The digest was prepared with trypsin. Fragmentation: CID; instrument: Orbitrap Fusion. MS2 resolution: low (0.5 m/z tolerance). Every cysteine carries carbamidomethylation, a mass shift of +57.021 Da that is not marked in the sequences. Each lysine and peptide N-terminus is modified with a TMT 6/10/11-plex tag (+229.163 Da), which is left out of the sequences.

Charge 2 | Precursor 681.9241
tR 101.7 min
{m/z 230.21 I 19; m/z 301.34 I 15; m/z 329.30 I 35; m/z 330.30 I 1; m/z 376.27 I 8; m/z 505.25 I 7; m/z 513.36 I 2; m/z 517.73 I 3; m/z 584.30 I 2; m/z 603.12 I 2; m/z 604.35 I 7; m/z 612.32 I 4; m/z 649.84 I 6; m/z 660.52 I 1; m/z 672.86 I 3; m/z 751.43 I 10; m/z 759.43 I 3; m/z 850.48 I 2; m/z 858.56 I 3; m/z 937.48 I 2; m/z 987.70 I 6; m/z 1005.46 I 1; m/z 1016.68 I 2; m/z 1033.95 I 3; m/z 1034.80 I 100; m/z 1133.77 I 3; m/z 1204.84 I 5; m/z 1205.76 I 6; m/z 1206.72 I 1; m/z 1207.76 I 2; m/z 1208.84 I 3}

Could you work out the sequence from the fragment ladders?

The precursor at m/z 681.9241 with charge 2+ has a neutral mass of 1361.834 Da.

y ladder, starting at 19.018 for water plus a proton, read from the C-terminus:
y1 376.27: +357.25 = K(+229.16)
y2 505.25: +128.98 = E
y3 604.35: +99.10 = V
y4 751.43: +147.08 = F
y5 850.48: +99.05 = V
y7 1034.80: +184.32 = a gap that fits A + L/I, or P + S (order open)
Going from the last y ion to the whole peptide (MH+): 328.04 = V with the terminal +229.16

The b series goes from the N-terminus, and its starting value is a proton (1.007):
b1 329.30: +328.29 = V with the terminal +229.16
b3 513.36: +184.06 = a gap that fits A + L/I, or P + S (order open)
b4 612.32: +98.96 = V
b5 759.43: +147.11 = F
b6 858.56: +99.13 = V
b7 987.70: +129.14 = E
Whole peptide (MH+, less water) minus the last b ion: 357.13 = K(+229.16)

From these steps alone: V[184.06]VFVEK.

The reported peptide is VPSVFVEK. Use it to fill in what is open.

184.06: PS, 184.085 by calculation
Peptide mass: 1361.832 Da (calculated).

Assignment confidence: confident
Marked peaks: 376.27 y1; 505.25 y2; 604.35 y3; 751.43 y4; 850.48 y5; 1034.80 y7; 517.73 y7²⁺; 329.30 b1; 513.36 b3; 612.32 b4; 759.43 b5; 858.56 b6; 987.70 b7; 1016.68 y7-H2O; 301.34 a1; 672.86 precursor-H2O²⁺